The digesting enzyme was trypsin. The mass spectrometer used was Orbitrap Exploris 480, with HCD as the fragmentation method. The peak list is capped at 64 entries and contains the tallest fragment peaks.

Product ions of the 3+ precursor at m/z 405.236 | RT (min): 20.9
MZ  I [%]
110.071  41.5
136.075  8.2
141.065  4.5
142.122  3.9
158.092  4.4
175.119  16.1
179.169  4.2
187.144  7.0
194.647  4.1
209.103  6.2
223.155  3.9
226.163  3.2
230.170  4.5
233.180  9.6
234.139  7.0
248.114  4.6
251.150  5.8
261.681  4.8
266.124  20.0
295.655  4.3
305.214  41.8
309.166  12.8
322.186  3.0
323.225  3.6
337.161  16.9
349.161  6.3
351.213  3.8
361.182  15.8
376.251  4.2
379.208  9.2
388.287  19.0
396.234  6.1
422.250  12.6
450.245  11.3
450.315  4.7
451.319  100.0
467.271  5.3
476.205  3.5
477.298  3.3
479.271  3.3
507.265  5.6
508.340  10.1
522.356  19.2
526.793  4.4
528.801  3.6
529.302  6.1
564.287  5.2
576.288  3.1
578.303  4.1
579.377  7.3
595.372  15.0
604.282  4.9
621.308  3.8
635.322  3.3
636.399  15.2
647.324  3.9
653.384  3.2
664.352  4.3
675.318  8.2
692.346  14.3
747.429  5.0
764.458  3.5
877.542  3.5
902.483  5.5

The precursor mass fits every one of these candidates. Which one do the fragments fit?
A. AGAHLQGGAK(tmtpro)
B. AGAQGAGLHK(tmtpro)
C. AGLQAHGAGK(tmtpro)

Candidate A. Count the b and y ions that match: 13 for A, 2 for B and 7 for C.

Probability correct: 95%
Fragment ions: 110.07 is imm H | 209.10 is internal AH | 223.16 is internal HL-CO | 226.16 is y(1)^2 | 251.15 is internal HL | 261.68 is y(2)^2 | 266.12 is internal GAH | 305.21 is intact tag | 309.17 is a(4) | 322.19 is internal AHL | 337.16 is b(4) | 379.21 is internal HLQ | 422.25 is a(5) | 450.25 is b(5) | 451.32 is y(1) | 522.36 is y(2) | 578.30 is b(6) | 579.38 is y(3) | 635.32 is b(7) | 636.40 is y(4) | 664.35 is a(8) | 675.32 is b(8)-NH3 | 692.35 is b(8) | 747.43 is y(5)-NH3 | 764.46 is y(5) | 877.54 is y(6)